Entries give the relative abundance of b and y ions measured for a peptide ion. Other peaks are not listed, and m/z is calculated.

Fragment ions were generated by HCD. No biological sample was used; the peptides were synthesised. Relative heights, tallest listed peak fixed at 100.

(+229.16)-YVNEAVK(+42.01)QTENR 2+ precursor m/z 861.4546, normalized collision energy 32
175.119 = 35.01 y1
289.162 = 64.01 y2
393.234 = 100.00 b1
418.204 = 7.00 y3
492.302 = 45.00 b2
519.252 = 12.00 y4
538.303 = 2.00 b7++
606.345 = 20.00 b3
647.311 = 11.00 y5
652.856 = 2.00 b9++
735.387 = 35.01 b4
806.425 = 41.99 b5
817.416 = 20.00 y6
905.493 = 40.99 b6
916.485 = 11.00 y7
987.522 = 25.00 y8
1075.599 = 17.00 b7
1116.564 = 9.00 y9
1203.657 = 8.00 b8
1230.607 = 27.00 y10
1304.705 = 2.00 b9
1329.676 = 23.00 y11
1433.747 = 3.00 b10

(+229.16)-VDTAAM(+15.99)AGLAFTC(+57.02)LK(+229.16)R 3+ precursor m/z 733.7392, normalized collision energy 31
175.119 = 46.00 y1
323.234 = 6.00 y3++
329.239 = 48.00 b1
403.249 = 13.00 y4++
444.266 = 100.00 b2
527.307 = 20.00 y6++
532.377 = 6.00 y2
545.313 = 21.00 b3
562.826 = 24.00 y7++
616.350 = 29.00 b4
619.368 = 11.00 y8++
647.879 = 21.00 y9++
683.397 = 54.98 y10++
687.387 = 56.01 b5
756.915 = 6.00 y11++
792.434 = 8.00 y12++
805.492 = 14.00 y4
827.952 = 9.00 y13++
834.423 = 12.00 b6
878.476 = 34.01 y14++
906.539 = 21.00 y5
935.989 = 22.00 y15++
962.481 = 23.00 b8
1013.049 = 13.00 b15++
1053.608 = 22.00 y6
1124.645 = 22.00 y7
1294.750 = 9.00 y9

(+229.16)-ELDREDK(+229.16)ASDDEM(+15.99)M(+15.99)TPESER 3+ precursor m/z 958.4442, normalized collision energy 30
175.119 = 30.76 y1
391.194 = 23.07 y3
494.251 = 30.76 b6++
587.324 = 23.07 b3
617.289 = 23.07 y5
672.880 = 7.69 b7++
718.337 = 7.69 y6
809.428 = 84.62 b10++
866.941 = 100.00 b11++
943.919 = 7.69 y14++
987.494 = 46.14 b6
1141.450 = 15.38 y9
1256.477 = 7.69 y10
1350.107 = 7.69 b19++

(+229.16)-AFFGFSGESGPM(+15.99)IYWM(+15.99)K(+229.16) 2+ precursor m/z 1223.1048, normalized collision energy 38
301.207 = 100.00 b1
376.276 = 68.99 y1
448.276 = 93.02 b2
523.311 = 17.00 y2
595.344 = 52.98 b3
652.366 = 50.98 b4
709.390 = 13.00 y3
799.434 = 37.01 b5
872.454 = 11.00 y4
886.466 = 24.00 b6
943.488 = 14.00 b7
985.538 = 2.00 y5
1072.530 = 30.00 b8
1132.573 = 6.00 y6
1216.584 = 20.00 b10
1313.636 = 2.00 b11
1460.672 = 2.00 b12
1736.819 = 2.00 b14

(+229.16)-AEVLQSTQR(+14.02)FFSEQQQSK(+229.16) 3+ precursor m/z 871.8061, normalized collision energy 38
301.207 = 56.01 b1
376.276 = 62.01 y1
430.250 = 100.00 b2
463.308 = 75.00 y2
529.318 = 81.01 b3
591.366 = 50.00 y3
628.862 = 14.00 b9++
642.402 = 73.00 b4
702.396 = 18.99 b10++
719.425 = 35.01 y4
770.461 = 56.01 b5
819.446 = 13.00 b12++
847.484 = 46.00 y5
857.493 = 42.99 b6
883.967 = 30.00 b13++
922.479 = 21.00 y13++
947.997 = 10.00 b14++
958.541 = 16.00 b7
976.526 = 15.00 y6
1012.026 = 24.00 b15++
1043.050 = 31.01 y15++
1063.558 = 35.01 y7
1076.055 = 11.00 b16++
1086.599 = 20.00 b8
1092.584 = 25.00 y16++
1119.571 = 13.00 b17++
1157.105 = 16.00 y17++
1210.627 = 24.00 y8
1357.695 = 23.00 y9

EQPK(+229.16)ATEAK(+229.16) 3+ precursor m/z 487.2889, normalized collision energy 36
258.108 = 9.00 b2
376.276 = 30.00 y1
392.232 = 5.00 b5++
447.313 = 43.99 y2
553.353 = 9.00 y6++
576.355 = 33.01 y3
601.879 = 100.00 y7++
677.403 = 27.00 y4
712.419 = 3.00 b4
748.440 = 18.01 y5

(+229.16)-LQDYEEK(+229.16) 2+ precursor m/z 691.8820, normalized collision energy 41
343.254 = 49.00 b1
376.276 = 50.98 y1
471.313 = 27.00 b2
505.318 = 37.01 y2
586.340 = 100.00 b3
634.361 = 18.01 y3
749.403 = 18.99 b4
797.424 = 54.98 y4
878.446 = 28.00 b5
912.451 = 24.00 y5
1007.488 = 18.01 b6
1040.510 = 18.01 y6

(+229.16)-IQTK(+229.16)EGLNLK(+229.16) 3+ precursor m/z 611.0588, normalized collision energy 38
343.254 = 78.66 b1
376.276 = 100.00 y1
465.313 = 28.00 b4++
471.313 = 36.01 b2
489.360 = 43.99 y2
529.834 = 54.69 b5++
558.345 = 42.68 b6++
572.361 = 16.00 b3
603.403 = 45.34 y3
614.887 = 33.33 b7++
630.408 = 28.00 y7++
671.908 = 70.65 b8++
680.932 = 36.01 y8++
716.487 = 10.67 y4
728.450 = 25.34 b9++
744.961 = 94.68 y9++
773.508 = 46.66 y5
902.551 = 25.34 y6
1342.809 = 4.00 b8

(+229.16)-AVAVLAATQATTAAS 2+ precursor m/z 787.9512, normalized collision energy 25
177.087 = 5.00 y2
301.207 = 5.00 b1
349.172 = 10.00 y4
400.276 = 5.00 b2
450.219 = 10.00 y5
471.313 = 10.00 b3
570.381 = 30.01 b4
683.465 = 40.02 b5
754.502 = 65.02 b6
825.540 = 100.00 b7
926.587 = 55.01 b8
1054.646 = 25.00 b9
1125.683 = 40.02 b10
1226.731 = 15.00 b11

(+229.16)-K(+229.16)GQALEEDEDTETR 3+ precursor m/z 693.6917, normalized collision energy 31
175.119 = 8.62 y1
276.167 = 41.38 y2
294.218 = 1.72 b1++
386.758 = 12.07 b3++
422.276 = 13.79 b4++
478.818 = 24.13 b5++
506.257 = 41.38 y4
543.340 = 24.13 b6++
607.861 = 17.24 b7++
621.284 = 6.90 y5
665.374 = 55.18 b8++
729.896 = 17.24 b9++
750.326 = 18.97 y6
787.409 = 100.00 b10++
837.933 = 15.52 b11++
843.545 = 1.72 b4
865.353 = 8.62 y7
902.454 = 67.24 b12++
952.978 = 8.62 b13++
994.396 = 10.35 y8
1123.439 = 12.07 y9
1236.523 = 6.90 y10
1307.560 = 6.90 y11
1492.640 = 1.72 y13